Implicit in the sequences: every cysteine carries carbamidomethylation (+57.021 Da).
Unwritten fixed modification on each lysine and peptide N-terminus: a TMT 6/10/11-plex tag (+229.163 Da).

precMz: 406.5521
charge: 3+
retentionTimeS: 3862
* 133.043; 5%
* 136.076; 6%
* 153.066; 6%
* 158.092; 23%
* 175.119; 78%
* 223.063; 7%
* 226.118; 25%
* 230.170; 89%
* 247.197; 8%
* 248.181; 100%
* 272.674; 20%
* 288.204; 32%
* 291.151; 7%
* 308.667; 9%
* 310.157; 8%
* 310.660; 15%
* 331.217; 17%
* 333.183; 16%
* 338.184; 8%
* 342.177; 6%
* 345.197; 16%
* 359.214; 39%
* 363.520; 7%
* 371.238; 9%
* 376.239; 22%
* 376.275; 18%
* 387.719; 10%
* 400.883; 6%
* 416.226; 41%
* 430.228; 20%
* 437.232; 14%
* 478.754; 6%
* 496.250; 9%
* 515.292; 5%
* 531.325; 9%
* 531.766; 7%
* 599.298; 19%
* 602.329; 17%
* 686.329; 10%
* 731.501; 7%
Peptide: DRN(+0.98)SVGPSR - secure, 99%
PTMs: deamidation on N3 | Formula: C46[13C]4H85N16[15N]O18 | Theoretical neutral mass: 1216.6363 Da | Precursor mass error: -1.5 ppm | From protein: DnaJ homolog subfamily B member 4 (DNAJB4, Q9UDY4) | Protein positions: 145-153 | Organism: Homo sapiens | Order not shown by the fragments: R2-N3
Peak identities: 158.092 is y1-NH3 | 175.119 is y1 | 230.170 is whole tag | 308.667 is b3^2+ | 342.177 is y3-NH3 | 345.197 is b1 | 416.226 is y4 | 430.228 is b6^2+ | 437.232 is y8^2+ | 478.754 is b7^2+ | 515.292 is y5 | 599.298 is b3-NH3 | 602.329 is y6 | 686.329 is b4-NH3

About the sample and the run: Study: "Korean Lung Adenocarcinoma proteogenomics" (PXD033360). The sample was obtained from Homo sapiens. Recorded for this sample: material: lung tissue; clinical group: never-smoker lung adenocarcinoma without EGFR or ALK alteration; extract: tryptic peptides, high-pH reversed-phase fraction, global proteome; fraction: 7. Enzymatic digestion was performed using trypsin. The measurements used Q Exactive as the mass spectrometer and HCD for fragmentation.